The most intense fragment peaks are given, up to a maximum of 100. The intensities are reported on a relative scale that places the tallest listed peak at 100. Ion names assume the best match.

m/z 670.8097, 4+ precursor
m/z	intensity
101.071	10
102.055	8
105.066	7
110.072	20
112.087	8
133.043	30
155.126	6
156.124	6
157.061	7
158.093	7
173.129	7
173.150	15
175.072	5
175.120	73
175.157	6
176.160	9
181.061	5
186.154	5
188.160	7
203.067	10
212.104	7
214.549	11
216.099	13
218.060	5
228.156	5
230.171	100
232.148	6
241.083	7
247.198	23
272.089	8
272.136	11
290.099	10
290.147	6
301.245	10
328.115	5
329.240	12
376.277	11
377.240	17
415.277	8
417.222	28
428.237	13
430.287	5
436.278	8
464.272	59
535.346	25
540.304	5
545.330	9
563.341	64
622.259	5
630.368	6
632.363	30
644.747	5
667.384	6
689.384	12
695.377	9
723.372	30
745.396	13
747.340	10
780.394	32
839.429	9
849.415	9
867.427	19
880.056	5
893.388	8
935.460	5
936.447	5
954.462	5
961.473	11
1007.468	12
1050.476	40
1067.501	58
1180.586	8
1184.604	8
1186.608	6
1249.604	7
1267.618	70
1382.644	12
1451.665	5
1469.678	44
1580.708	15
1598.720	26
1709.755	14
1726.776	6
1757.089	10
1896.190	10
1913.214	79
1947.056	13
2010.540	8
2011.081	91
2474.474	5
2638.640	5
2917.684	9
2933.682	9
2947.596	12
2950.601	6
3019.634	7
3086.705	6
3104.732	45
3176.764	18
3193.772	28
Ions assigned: 230.171 (cleaved tag); 175.120 (y_1); 1267.618 (y_11); 563.341 (b_3); 464.272 (b_2); 1067.501 (y_9); 1469.678 (y_13); 1050.476 (y_9-NH3); 780.394 (b_5); 133.043 (immonium C(cam)); 723.372 (b_4); 1598.720 (y_14); 535.346 (a_3); 110.072 (immonium H); 867.427 (b_6); 377.240 (b_1); 1580.708 (y_14-H2O); 1709.755 (y_15-NH3); 216.099 (internal SQ); 428.237 (y_3-H2O); 1382.644 (y_12); 272.136 (y_2-H2O); 101.071 (immonium Q); 290.099 (internal SDS); 203.067 (internal SD); 839.429 (a_6); 695.377 (a_4); 849.415 (b_6-H2O); 545.330 (b_3-H2O); 112.087 (immonium R-NH3); 102.055 (immonium E); 1180.586 (y_10); 436.278 (a_2); 272.089 (internal SDS-H2O); 1249.604 (y_11-H2O); 158.093 (y_1-NH3); 212.104 (internal PN); 157.061 (internal SS-H2O); 1726.776 (y_15); 290.147 (y_2); 622.259 (internal PNSAHD); 175.072 (internal SS); 1451.665 (y_13-H2O); 954.462 (b_7); 936.447 (b_7-H2O); 218.060 (internal C[+57.0215]G)
Proposed peptide: [+229.1629]-FSVC[+57.0215]GSSQESDSLPNSAHDRDR
Certainty: secure
Mods: a TMT 6/10/11-plex tag on the N-terminus and carbamidomethylation on C4 | Monoisotopic mass: 2679.2146 Da | Precursor mass error: -1.8 ppm | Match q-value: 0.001 | Protein match: Fidgetin-like protein 1 (FIGNL1, Q6PIW4) | Residues: 151-172 | Precursor neutral mass: 2679.210 Da

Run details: The specimen is from Homo sapiens. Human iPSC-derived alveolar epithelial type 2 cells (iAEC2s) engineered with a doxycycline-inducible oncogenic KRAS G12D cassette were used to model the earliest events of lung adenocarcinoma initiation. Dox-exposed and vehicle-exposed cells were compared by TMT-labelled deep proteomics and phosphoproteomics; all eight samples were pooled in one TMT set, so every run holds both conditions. Conditions of this sample: strain: iPSC line with NKX2-1 GFP and SFTPC tdTomato reporters; material: iPSC-derived alveolar epithelial type 2 cells; genotype: doxycycline-inducible KRAS G12D in AAVS1; extract: whole proteome; tmt mix: doxycycline vs vehicle. The proteins were cleaved with trypsin. MS instrument: Q Exactive HF-X. The peak lists were processed by MaxQuant, which moves fragments of known charge to their 1+ m/z.